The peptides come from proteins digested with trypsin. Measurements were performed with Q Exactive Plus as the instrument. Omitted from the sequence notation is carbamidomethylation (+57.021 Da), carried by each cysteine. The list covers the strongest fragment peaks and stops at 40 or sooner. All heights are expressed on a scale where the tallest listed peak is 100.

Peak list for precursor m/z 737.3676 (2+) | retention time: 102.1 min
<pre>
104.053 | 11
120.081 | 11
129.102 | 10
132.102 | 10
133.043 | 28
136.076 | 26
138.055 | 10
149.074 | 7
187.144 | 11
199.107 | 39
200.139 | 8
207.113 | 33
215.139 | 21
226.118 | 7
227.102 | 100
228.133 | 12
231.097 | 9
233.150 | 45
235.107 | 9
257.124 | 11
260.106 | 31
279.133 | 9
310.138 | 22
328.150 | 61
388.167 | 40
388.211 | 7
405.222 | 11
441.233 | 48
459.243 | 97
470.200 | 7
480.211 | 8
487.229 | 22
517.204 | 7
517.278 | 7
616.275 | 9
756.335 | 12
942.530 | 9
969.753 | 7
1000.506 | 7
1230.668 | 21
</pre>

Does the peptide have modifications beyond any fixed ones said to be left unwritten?
No, nothing to report.

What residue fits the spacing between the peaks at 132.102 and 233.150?
The spacing comes out at 101.048. That corresponds to threonine (T), residue mass 101.048.

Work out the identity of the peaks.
[(104.053, "imm. M"), (132.102, "y1"), (199.107, "PE-CO internal"), (200.139, "QV-CO internal"), (215.139, "y2-H2O"), (226.118, "QP internal"), (227.102, "PE internal"), (228.133, "QV internal"), (231.097, "ET internal"), (233.150, "y2"), (257.124, "QQ internal"), (260.106, "b2"), (310.138, "PET-H2O internal"), (328.150, "PET internal"), (388.167, "b3"), (441.233, "y4-H2O"), (459.243, "y4"), (470.200, "b4-NH3"), (487.229, "b4"), (616.275, "b5"), (756.335, "b7-H2O")]

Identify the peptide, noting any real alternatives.
MQQVEASLQPETL
Estimated probability: 0.99

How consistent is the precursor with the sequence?
The theoretical value, m/z 737.3663, yields a relative error of +1.7 ppm.

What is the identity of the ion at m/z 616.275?
m/z 616.275 is assigned as b5, that is, the first 5 residues (MQQVE), charge 1+.

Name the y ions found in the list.
y1, y2 and y4.